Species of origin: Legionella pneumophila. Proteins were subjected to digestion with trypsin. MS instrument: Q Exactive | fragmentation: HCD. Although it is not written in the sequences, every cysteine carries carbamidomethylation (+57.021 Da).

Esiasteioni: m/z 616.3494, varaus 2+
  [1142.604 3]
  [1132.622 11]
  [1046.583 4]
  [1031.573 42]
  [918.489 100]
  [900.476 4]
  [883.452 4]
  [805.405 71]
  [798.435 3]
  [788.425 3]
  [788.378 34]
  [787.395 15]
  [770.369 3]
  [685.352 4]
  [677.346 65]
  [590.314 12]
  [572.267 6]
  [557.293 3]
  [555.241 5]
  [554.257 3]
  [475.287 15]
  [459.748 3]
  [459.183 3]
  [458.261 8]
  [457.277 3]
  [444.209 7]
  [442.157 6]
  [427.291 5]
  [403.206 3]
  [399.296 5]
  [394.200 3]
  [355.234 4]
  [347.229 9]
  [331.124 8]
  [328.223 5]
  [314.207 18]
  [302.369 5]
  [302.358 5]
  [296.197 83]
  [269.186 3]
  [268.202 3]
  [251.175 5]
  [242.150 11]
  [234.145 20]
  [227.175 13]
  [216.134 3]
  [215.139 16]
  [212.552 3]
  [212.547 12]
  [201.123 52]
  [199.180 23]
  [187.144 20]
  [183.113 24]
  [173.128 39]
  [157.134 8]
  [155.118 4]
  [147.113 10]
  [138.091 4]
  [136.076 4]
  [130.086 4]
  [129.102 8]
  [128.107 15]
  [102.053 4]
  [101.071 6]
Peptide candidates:
1) VTILQSDQLSK	99%
PTMs: none
Theoretical neutral mass: 1230.6820 Da
Error: +1.8 ppm
Explained intensity: 87%
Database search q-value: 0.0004
From protein: Putative outer membrane lipoprotein (lpg1026, Q5ZWQ9)
Order not shown by the fragments: none
Peak identities:
Imm-Q 101.071
y(1)-H2O 129.102
y(1)-NH3 130.086
y(1) 147.113
a(2) 173.128
b(2)-H2O 183.113
internal-TI-CO 187.144
internal-IL-CO 199.180
b(2) 201.123
internal-TI 215.139
y(2)-H2O 216.134
internal-IL 227.175
y(2) 234.145
internal-LQ 242.150
b(3)-H2O 296.197
b(3) 314.207
internal-TIL 328.223
internal-QSD 331.124
y(3) 347.229
internal-ILQ 355.234
y(7)-H2O 2+ 394.200
a(4) 399.296
y(7) 2+ 403.206
b(4) 427.291
internal-LQSD 444.209
y(4)-H2O 457.277
y(4)-NH3 458.261
internal-QSDQ 459.183
y(8) 2+ 459.748
y(4) 475.287
y(5) 590.314
y(6) 677.346
y(7)-H2O 787.395
y(7)-NH3 788.378
y(7) 805.405
y(8)-H2O 900.476
y(8) 918.489
y(9) 1031.573
y(10) 1132.622